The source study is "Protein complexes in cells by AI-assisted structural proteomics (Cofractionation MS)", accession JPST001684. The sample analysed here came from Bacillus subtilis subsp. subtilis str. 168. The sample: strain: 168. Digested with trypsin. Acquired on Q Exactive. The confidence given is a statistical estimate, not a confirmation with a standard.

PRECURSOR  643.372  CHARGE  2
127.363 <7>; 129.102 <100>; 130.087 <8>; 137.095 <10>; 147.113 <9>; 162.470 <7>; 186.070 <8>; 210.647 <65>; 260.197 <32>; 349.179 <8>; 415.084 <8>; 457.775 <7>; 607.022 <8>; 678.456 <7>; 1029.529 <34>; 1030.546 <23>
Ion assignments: 129.102 is y1-H2O | 130.087 is y1-NH3 | 147.113 is y1 | 260.197 is y2 | 1029.529 is y9
Candidate sequences:
  KKPEDTIVDIK: 90%
Molecular formula: C57H100N14O19
Share of listed intensity explained: 54%
Bonds covered: 3 of 10
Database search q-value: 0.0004
Order not shown by the fragments: P3-D9